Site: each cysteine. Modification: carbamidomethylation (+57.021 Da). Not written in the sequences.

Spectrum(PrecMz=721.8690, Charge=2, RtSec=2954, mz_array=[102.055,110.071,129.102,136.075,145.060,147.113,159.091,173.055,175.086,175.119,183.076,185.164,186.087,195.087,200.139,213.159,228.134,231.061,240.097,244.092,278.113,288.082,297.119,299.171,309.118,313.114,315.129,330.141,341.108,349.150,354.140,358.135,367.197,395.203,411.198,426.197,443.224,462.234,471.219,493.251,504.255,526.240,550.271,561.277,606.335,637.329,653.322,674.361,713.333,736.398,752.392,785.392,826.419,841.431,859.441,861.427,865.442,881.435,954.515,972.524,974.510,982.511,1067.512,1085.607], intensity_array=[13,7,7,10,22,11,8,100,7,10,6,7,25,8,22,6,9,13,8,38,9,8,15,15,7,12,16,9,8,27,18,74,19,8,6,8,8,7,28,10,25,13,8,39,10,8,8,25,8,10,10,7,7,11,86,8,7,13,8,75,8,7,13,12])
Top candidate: [+43.0058]-EANILGQIGHGYK
Match confidence: confident
PTMs: carbamylation on the N-terminus
Formula: C63H99N19O20
Backbone bonds with an ion: 10 of 12
From protein: Short/branched chain specific acyl-CoA dehydrogenase, mitochondrial (ACADSB, P45954)
Measured neutral mass: 1441.723 Da
Residues the ladder does not order: G6-Q7, G11-Y12
Matched peaks: 102.06 (imm. E) | 110.07 (imm. H) | 129.10 (y1-H2O+) | 136.08 (imm. Y) | 145.06 (a1+) | 147.11 (y1+) | 173.06 (b1+) | 186.09 (internal-AN) | 195.09 (internal-GH) | 200.14 (internal-NI-CO) | 228.13 (internal-NI) | 244.09 (b2+) | 299.17 (internal-ANI) | 330.14 (a3+) | 341.11 (b3-NH3+) | 358.14 (b3+) | 367.20 (y3+) | 443.22 (a4+) | 471.22 (b4+) | 504.26 (y4+) | 561.28 (y5+) | 674.36 (y6+) | 785.39 (y7-NH3+) | 859.44 (y8+) | 865.44 (b8-NH3+) | 972.52 (y9+) | 1085.61 (y10+)

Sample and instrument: Biological source: Homo sapiens. Sample details: clinical group: histologically normal; time: adult; material: liver; extract: basic reversed-phase peptide fractionation; method: basic reversed-phase fractionation, LTQ Orbitrap Velos; fraction: 13. Ions fragmented via HCD.